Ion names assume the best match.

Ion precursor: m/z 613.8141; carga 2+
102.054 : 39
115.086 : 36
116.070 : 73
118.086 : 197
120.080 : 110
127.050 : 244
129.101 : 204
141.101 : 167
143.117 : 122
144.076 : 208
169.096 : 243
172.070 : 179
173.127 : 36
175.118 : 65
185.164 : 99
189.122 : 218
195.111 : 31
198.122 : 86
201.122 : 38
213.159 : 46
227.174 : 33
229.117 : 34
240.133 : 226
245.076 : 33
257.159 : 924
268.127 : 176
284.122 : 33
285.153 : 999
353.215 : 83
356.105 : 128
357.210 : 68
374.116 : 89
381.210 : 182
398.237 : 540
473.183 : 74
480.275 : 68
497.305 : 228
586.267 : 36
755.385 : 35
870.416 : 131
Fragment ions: 118.086 = y1 | 189.122 = y2 | 357.210 = y4 | 172.070 = b1 | 285.153 = b2 | 398.237 = b3 | 497.305 = b4 | 755.385 = b6 | 870.416 = b7 | 268.127 = b2-NH3 | 381.210 = b3-NH3 | 480.275 = b4-NH3 | 144.076 = a1 | 257.159 = a2 | 141.101 = int PA-CO | 169.096 = int PA | 185.164 = int LV-CO | 201.122 = int VE-CO | 213.159 = int LV | 227.174 = int LL | 229.117 = int VE | 240.133 = int PAA | 245.076 = int ED | 284.122 = int DPA | 356.105 = int EED-H2O | 374.116 = int EED | 473.183 = int VEED | 102.054 = imm. E
Best candidate: (+57.02)-NLLVEEDPAAV - 85%
Modified residues: carbamidomethylation on the N-terminus
Precursor mass error: -4.4 ppm
Explained intensity: 83%
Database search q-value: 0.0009
Protein: Large ribosomal subunit protein uL1 (rplA, P48950)
Protein positions: 231-241

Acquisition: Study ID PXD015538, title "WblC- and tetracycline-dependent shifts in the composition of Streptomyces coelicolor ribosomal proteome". The material is from Streptomyces coelicolor A3(2). Recorded for this sample: strain: A3(2); material: 70S ribosome fraction; genotype: wild type; treatment: untreated. Digestion protease: trypsin. Spectra were acquired by HCD fragmentation; the instrument was Q Exactive.